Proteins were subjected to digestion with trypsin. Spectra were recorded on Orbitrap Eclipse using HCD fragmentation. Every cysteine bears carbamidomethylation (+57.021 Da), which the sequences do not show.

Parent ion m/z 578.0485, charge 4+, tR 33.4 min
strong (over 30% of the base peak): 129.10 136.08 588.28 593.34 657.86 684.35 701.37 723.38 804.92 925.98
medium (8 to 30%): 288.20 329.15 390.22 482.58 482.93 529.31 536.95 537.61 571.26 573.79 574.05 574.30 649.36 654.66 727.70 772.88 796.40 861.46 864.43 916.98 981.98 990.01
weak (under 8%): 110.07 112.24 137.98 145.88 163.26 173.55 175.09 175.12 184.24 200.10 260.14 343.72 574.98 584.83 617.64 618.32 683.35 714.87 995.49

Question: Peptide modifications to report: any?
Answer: No, there is none to report.

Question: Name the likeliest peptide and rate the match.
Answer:
1) KMAQELYMEQKNERLELR, near certain

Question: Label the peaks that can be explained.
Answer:
723.38	y11++
804.92	y12++
657.86	y10++
136.08	immonium Y
593.34	y9++
684.35	b6-NH3
588.28	b5
925.98	y14++
701.37	b6
574.05	prec-NH3++++ isotope
574.30	prec-NH3++++ 2nd isotope
288.20	y2
573.79	prec-NH3++++
861.46	y13++
864.43	b7
529.31	y8++
571.26	b5-NH3
727.70	y17+++
649.36	y10-NH3++
796.40	y12-NH3++
482.58	y11+++
536.95	y12+++
990.01	y15++
916.98	y14-H2O++
329.15	int. AQE
175.12	y1
260.14	b2
200.10	int. AQ
584.83	y9-NH3++
683.35	b6-H2O
714.87	y11-NH3++
617.64	y14+++
343.72	y5++

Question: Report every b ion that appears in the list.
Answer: b2, b5, b6 and b7.

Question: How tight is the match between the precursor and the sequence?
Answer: Since the calculated m/z is 578.0490, the error works out to -0.8 ppm.